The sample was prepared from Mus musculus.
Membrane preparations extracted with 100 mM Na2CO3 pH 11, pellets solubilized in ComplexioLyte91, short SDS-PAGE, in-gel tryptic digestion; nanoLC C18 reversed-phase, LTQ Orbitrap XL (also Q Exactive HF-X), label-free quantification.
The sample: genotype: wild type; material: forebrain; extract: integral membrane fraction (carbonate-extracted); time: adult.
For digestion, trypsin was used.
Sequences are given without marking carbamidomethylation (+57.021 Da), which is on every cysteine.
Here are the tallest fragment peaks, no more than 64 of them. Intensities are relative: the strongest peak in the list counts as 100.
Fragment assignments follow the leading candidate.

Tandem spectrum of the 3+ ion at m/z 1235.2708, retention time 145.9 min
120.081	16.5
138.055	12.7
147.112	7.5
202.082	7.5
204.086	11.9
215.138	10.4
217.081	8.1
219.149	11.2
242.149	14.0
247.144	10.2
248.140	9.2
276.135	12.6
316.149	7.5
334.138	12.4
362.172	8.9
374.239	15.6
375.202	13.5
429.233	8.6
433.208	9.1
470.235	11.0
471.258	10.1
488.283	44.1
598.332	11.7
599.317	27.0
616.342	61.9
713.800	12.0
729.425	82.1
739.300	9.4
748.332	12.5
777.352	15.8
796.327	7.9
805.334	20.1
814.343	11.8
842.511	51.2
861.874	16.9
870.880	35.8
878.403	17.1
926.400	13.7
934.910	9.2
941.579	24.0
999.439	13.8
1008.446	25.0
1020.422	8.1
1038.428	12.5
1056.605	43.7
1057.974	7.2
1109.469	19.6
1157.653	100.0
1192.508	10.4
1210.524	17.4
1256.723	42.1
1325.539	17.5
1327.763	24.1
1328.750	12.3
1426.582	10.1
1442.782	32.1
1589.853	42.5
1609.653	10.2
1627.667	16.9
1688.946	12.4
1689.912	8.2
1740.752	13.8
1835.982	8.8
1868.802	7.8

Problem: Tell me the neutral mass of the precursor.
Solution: Taking the proton mass 1.00728 off the m/z and then multiplying by 3 gives 3702.791 Da.

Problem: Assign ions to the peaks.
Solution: 147.112: y1; 374.239: y3; 488.283: y4; 616.342: y5; 729.425: y6; 842.511: y7; 941.579: y8; 1056.605: y9; 1157.653: y10; 1256.723: y11; 1327.763: y12; 1442.782: y13; 1589.853: y14; 1835.982: y16; 777.352: b6; 878.403: b7; 1038.428: b8; 1109.469: b9; 1210.524: b10; 1325.539: b11; 1426.582: b12; 713.800: b12^2; 1627.667: b14; 814.343: b14^2; 1740.752: b15; 870.880: b15^2; 1868.802: b16; 934.910: b16^2; 1008.446: b17^2; 1057.974: b18^2; 471.258: y4-17; 599.317: y5-17; 1020.422: b8-18; 1192.508: b10-18; 1609.653: b14-18; 805.334: b14-18^2; 861.874: b15-18^2; 926.400: b16-17^2; 999.439: b17-18^2; 215.138: a2; 202.082: internal SN; 217.081: internal TD; 219.149: internal FV-28; 242.149: internal IQ; 247.144: internal FV; 248.140: internal QF-28; 276.135: internal QF; 316.149: internal VTD; 334.138: internal FDA; 362.172: internal VFD; 375.202: internal QFV; 429.233: internal TDVI; 433.208: internal VFDA; 470.235: internal IQNN; 120.081: F immonium

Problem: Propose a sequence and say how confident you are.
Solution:
1) EIYSHFTCATDTSNIQFVFDAVTDVIIQNNLK [confident, 99%]

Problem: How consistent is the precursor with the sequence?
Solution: Calculation gives m/z 1235.2698, hence an error of +0.8 ppm.

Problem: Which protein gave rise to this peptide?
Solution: Guanine nucleotide-binding protein G(z) subunit alpha (Gnaz, O70443), residues 319 to 350.

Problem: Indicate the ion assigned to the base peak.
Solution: m/z: 1157.653 | Ion: y10 | Description: the last 10 residues (TDVIIQNNLK), charge 1+